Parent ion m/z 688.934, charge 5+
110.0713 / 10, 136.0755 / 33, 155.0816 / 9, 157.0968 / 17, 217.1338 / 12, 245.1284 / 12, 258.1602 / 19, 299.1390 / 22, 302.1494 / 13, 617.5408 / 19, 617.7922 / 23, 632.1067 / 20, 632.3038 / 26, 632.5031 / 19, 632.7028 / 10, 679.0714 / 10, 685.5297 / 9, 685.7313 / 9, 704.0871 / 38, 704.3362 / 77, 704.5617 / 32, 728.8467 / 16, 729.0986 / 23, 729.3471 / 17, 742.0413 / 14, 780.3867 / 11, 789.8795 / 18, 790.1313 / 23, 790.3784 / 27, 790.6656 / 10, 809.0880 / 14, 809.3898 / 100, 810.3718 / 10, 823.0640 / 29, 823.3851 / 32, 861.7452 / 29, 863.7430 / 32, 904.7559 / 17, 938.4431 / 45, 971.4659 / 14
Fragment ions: 704.3362 -> y_19+++ | 742.0413 -> y_20+++ +I | 780.3867 -> y_21+++ +D | 823.3851 -> y_22+++ +E | 861.7452 -> y_23+++ +D | 904.7559 -> y_24+++ +E | 938.4431 -> y_25+++ +T | 971.4659 -> y_26+++ +V | 157.0968 -> b_2 +VG | 685.5297 -> precursor-NH3^5 | 302.1494 -> internal GPF | 110.0713 -> immonium H | 685.7313 -> precursor-NH3^5 isotope
Putative peptide: VGAGPFVTEDEDISNHLHSMGREFGATTGRPR
Confidence in the match: 0.90
Elemental formula: C146H226N46O49S
Monoisotopic mass: 3439.6327 Da
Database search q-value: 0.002
Protein's organism: Akkermansia muciniphila
Residues the ladder does not order: V1-G2, A3-F6, S14-R32

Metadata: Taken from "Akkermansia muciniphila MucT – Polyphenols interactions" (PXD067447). The sample was prepared from Akkermansia muciniphila ATCC BAA-835. Recorded for this sample: strain: MucT (ATCC BAA-835); material: cells; medium: basal medium; treatment: vehicle control; time: 21 h. The proteins were cleaved with trypsin. The instrument was Orbitrap Exploris 480, and the fragmentation method was HCD.